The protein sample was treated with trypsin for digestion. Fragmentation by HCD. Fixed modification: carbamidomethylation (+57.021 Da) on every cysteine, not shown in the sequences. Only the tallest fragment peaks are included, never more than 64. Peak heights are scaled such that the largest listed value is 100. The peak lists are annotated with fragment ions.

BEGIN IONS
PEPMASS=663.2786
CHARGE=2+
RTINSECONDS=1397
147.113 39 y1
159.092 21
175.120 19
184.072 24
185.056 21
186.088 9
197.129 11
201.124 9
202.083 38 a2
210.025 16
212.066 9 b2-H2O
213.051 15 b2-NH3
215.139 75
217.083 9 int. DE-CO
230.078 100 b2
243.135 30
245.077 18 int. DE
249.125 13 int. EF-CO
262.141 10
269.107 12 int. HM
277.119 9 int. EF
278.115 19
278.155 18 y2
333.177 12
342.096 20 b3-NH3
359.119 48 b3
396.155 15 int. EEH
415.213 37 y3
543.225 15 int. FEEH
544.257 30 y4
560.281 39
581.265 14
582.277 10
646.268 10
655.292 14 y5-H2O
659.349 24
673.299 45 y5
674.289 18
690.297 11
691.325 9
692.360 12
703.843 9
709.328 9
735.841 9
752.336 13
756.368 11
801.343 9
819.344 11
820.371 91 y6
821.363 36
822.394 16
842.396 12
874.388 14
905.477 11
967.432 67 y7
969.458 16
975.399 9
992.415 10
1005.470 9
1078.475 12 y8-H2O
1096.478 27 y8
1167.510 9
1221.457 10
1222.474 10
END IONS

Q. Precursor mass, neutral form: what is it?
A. 1324.543 Da, the result of (m/z minus 1.00728) times 2.

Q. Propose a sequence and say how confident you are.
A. NDEFFEEHMK
Probability: 99%

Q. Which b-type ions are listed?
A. b2 and b3.

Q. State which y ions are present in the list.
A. y1, y2, y3, y4, y5, y6, y7 and y8.

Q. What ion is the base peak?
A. m/z 230.078 is labelled b2, which refers to the first 2 residues (ND), charge 1+.

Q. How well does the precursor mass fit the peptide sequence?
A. With a calculated m/z of 663.2770, the error comes to +2.4 ppm.